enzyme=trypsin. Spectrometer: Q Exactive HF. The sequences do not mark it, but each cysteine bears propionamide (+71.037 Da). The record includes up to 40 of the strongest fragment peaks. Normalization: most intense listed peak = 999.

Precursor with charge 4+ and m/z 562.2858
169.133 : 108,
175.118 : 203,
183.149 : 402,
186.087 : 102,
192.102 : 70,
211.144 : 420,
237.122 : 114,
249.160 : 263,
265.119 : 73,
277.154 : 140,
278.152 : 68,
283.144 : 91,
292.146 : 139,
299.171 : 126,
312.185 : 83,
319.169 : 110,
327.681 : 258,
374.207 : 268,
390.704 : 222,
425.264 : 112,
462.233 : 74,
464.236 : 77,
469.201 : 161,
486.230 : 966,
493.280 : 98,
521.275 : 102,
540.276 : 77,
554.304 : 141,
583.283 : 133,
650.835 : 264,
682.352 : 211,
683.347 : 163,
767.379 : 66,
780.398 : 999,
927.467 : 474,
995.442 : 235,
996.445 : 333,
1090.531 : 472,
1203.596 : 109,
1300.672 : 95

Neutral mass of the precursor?
2245.114 Da, where the mass equals 4 times (m/z − 1.00728).

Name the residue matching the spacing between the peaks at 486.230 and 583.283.
The residue mass of proline (P) is 97.053, which matches the gap of 97.053.

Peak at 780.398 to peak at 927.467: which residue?
Spacing 147.069 -> phenylalanine (F), residue mass 147.068.

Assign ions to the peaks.
| m/z | ion |
|---|---|
| 175.118 | y1 |
| 425.264 | y3 |
| 554.304 | y4 |
| 683.347 | y5 |
| 780.398 | y6 |
| 390.704 | y6²⁺ |
| 927.467 | y7 |
| 464.236 | y7²⁺ |
| 1090.531 | y8 |
| 1300.672 | y10 |
| 650.835 | y10²⁺ |
| 486.230 | b4 |
| 583.283 | b5 |
| 292.146 | b5²⁺ |
| 682.352 | b6 |
| 469.201 | b4-NH3 |
| 283.144 | b5-H2O²⁺ |
| 183.149 | internal PL-CO |
| 211.144 | internal PL |
| 237.122 | internal YT-CO |
| 249.160 | internal LY-CO |
| 265.119 | internal YT |
| 277.154 | internal LY |
| 374.207 | internal PLY |
| 521.275 | internal PLYF |

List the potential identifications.
NKENPVYTPLYFPEELHR
Probability correct: 0.99

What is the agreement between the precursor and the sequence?
m/z (calc) = 562.2865; error = -1.2 ppm.

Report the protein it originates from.
Heme oxygenase 1 (HMOX1, Q5E9F2), residues 69 to 86.

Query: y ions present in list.
y1, y3, y4, y5, y6, y7, y8 and y10.

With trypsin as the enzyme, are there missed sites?
After K2; 1 in total.